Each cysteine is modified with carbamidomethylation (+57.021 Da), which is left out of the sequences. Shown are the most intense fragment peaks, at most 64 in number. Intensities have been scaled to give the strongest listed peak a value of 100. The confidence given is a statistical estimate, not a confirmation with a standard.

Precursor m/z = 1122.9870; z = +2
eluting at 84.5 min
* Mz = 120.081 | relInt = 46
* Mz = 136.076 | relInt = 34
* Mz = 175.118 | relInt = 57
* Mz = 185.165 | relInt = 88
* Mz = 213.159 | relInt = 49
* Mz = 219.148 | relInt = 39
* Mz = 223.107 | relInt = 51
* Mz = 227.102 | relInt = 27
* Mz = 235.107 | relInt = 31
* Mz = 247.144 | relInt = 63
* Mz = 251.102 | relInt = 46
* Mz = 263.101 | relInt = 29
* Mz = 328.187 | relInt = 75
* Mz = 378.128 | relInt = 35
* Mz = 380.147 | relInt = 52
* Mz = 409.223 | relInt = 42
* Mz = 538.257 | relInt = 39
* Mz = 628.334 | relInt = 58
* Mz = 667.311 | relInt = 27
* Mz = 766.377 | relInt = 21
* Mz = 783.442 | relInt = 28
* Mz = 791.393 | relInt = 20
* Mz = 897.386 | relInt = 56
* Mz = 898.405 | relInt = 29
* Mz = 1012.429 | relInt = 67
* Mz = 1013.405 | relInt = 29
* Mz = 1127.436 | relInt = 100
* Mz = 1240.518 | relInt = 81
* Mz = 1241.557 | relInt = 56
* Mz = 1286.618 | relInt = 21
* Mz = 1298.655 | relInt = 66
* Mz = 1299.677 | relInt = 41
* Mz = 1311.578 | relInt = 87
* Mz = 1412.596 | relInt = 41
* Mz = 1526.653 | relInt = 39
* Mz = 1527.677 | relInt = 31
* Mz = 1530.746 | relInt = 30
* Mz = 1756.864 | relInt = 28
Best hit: VIDFDENTALDDTEEESFR 0.99
PTMs: none | Chemical formula: C95H141N23O40 | Calculated monoisotopic mass: 2243.9706 Da | Share of listed intensity explained: 56% | Backbone bonds with an ion: 13 of 18 | Protein's organism: Rattus norvegicus | Neutral mass: 2243.959 Da
Ions assigned: 1127.436 y9 | 185.165 a2 | 1311.578 y11 | 1240.518 y10 | 328.187 b3 | 1012.429 y8 | 175.118 y1 | 897.386 y7 | 213.159 b2 | 120.081 imm(F) | 409.223 y3 | 1412.596 y12 | 538.257 y4 | 1526.653 y13 | 378.128 int DFD | 235.107 int SF | 263.101 int DF | 667.311 y5

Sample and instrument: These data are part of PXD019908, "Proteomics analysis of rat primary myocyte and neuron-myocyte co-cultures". Species: Rattus norvegicus. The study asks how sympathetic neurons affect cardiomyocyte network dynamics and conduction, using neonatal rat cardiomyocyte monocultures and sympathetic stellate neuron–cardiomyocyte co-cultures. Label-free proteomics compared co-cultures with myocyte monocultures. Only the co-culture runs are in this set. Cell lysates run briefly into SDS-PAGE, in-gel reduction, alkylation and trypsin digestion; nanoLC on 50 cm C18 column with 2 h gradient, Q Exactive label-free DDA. Enzymatic digestion was performed using trypsin. What were the spectra measured on? Q Exactive.